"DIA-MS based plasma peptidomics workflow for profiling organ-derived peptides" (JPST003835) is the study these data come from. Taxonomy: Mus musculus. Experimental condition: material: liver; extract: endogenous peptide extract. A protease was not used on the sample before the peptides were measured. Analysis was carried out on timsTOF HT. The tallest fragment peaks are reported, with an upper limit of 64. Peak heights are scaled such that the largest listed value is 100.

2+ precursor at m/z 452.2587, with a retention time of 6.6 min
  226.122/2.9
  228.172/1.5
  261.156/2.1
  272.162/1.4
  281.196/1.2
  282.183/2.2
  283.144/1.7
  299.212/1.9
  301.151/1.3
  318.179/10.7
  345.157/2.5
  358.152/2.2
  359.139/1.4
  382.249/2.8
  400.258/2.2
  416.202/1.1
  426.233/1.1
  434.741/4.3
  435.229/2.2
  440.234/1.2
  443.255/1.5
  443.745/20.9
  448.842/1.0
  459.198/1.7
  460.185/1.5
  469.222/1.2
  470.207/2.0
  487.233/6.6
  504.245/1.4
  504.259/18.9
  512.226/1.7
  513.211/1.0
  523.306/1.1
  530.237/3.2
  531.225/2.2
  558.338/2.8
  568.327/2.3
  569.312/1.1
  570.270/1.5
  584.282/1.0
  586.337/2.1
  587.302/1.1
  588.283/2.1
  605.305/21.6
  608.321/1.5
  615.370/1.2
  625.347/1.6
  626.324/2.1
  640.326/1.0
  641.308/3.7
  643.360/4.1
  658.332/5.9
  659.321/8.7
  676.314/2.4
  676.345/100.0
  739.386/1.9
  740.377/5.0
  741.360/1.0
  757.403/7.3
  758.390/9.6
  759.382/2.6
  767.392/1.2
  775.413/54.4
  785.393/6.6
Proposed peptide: KVATWGNK
Confidence: 99%
Next best: -
Mods: none
Theoretical neutral mass: 902.4974 Da
Bonds covered: 7 of 7
Stretches of unproven order: none
Labelled peaks:
mz,ion
228.172,b2
261.156,y2
272.162,internal-VAT
281.196,b3-H2O
282.183,b3-NH3
299.212,b3
301.151,y3-NH3
318.179,y3
345.157,internal-TWG
358.152,internal-WGN
382.249,b4-H2O
400.258,b4
443.255,precursor-H2O 2+
443.745,precursor-NH3 2+
459.198,internal-TWGN
487.233,y4-NH3
504.259,y4
568.327,b5-H2O
569.312,b5-NH3
586.337,b5
587.302,y5-H2O
588.283,y5-NH3
605.305,y5
625.347,b6-H2O
643.360,b6
658.332,y6-H2O
659.321,y6-NH3
676.345,y6
739.386,b7-H2O
740.377,b7-NH3
757.403,b7
758.390,y7-NH3
775.413,y7